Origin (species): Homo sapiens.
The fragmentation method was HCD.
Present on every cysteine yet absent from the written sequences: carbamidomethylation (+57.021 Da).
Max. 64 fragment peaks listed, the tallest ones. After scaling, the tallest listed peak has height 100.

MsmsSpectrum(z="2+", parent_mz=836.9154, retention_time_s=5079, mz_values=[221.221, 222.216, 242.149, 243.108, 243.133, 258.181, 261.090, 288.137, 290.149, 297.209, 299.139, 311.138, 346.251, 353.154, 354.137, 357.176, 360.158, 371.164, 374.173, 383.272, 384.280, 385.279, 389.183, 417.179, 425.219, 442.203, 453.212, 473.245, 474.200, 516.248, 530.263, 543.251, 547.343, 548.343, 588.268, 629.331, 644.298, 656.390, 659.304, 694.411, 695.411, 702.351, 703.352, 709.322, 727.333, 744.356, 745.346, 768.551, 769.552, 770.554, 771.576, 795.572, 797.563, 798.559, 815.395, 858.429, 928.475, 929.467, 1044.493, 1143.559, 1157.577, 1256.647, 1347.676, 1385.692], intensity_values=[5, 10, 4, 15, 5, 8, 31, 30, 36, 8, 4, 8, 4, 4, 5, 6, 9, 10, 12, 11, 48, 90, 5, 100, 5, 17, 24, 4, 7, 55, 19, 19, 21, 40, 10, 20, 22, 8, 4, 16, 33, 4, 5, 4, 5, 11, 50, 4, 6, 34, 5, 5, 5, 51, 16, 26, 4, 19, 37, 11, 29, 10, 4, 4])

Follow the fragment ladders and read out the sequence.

Charge 2+ and m/z 836.9154 put the neutral mass of the precursor at 1671.816 Da.

The y series is read from the C-terminus and starts from water plus a proton (19.018):
y2 243.108: +224.090 = possibly H + S
y3 371.164: +128.056 = Q
y4 442.203: +71.039 = A
y5 543.251: +101.048 = T
y6 644.298: +101.047 = T
y7 745.346: +101.048 = T
y8 858.429: +113.083 = L/I
y9 929.467: +71.038 = A
y10 1044.493: +115.026 = D
y11 1157.577: +113.084 = L/I
y12 1256.647: +99.070 = V
y13 1385.692: +129.045 = E
Taking the last y ion from MH+ leaves 287.13 = possibly M + R, or T + W

b series, read from the N-terminus, beginning at a proton (1.007):
b2 288.137: +287.130 = possibly M + R, or T + W
b3 417.179: +129.042 = E
b4 516.248: +99.069 = V
b5 629.331: +113.083 = L/I
b6 744.356: +115.025 = D
b7 815.395: +71.039 = A
b8 928.475: +113.080 = L/I

Partial sequence: [287.130]EVLDALTTTAQ[224.090]. Each L may be isoleucine.

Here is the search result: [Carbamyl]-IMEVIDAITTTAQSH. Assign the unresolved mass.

- [Carbamyl]-IM: calculated 287.130, observed 287.130
- SH: calculated 224.091, observed 224.090
The whole peptide comes to 1671.814 Da, against 1671.816 measured.

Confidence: 0.99
Ion assignments: 243.108: y2, 261.090: internal ME, 288.137: b2, 353.154: y3-H2O, 354.137: y3-NH3, 360.158: internal MEV, 371.164: y3, 389.183: a3, 417.179: b3, 442.203: y4, 473.245: internal MEVI, 516.248: b4, 543.251: y5, 629.331: b5, 644.298: y6, 727.333: y7-H2O, 744.356: b6, 745.346: y7, 815.395: b7, 858.429: y8, 928.475: b8, 929.467: y9, 1044.493: y10, 1157.577: y11, 1256.647: y12, 1385.692: y13